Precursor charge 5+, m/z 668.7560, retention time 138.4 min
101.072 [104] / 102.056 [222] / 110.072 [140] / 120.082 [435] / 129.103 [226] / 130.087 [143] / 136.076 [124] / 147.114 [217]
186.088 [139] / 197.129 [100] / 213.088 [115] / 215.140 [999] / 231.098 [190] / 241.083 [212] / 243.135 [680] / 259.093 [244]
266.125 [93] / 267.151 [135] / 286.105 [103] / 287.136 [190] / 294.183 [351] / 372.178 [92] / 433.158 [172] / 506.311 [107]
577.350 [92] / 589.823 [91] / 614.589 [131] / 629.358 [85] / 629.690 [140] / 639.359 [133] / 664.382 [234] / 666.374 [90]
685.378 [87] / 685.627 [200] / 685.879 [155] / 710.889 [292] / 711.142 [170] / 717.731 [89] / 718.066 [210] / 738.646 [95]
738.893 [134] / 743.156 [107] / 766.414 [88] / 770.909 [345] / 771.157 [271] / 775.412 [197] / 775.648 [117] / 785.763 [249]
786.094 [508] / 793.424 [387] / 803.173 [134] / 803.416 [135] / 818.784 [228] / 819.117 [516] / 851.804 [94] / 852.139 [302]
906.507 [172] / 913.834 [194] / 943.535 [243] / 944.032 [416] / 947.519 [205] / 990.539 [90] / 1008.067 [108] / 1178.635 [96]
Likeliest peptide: LEEETGQVVGFHQPGSIRLATTPVRVDEFK
Confidence: good, 90%
Alternative assignments: none
Formula: C148H235N41O47
Precursor error: +5.3 ppm
Intensity explained: 54%
From protein: Dimethylglycine dehydrogenase, mitochondrial (DMGDH, Q9UI17)
Taxon: Homo sapiens
Interpreted peaks:
mz,ion
101.072,imm(Q)
102.056,imm(E)
110.072,imm(H)
120.082,imm(F)
129.103,y1-18
130.087,y1-17
147.114,y1
215.140,a2
243.135,b2
287.136,int(TGQ)
294.183,y2
372.178,b3
629.358,y17^3
629.690,y17^3 13C
717.731,y19^3
718.066,y19^3 13C
775.412,y6-18
785.763,y21^3
786.094,y21^3 13C
793.424,y6
818.784,y22^3
819.117,y22^3 13C
851.804,y23^3
943.535,y17^2
944.032,y17^2 13C

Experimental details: The sample material stems from Homo sapiens. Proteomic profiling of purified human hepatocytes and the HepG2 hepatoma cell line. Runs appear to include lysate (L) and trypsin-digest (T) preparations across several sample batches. Sample conditions: method: Q Exactive, LC-MS/MS. The sample was digested using trypsin. Fragmentation | HCD.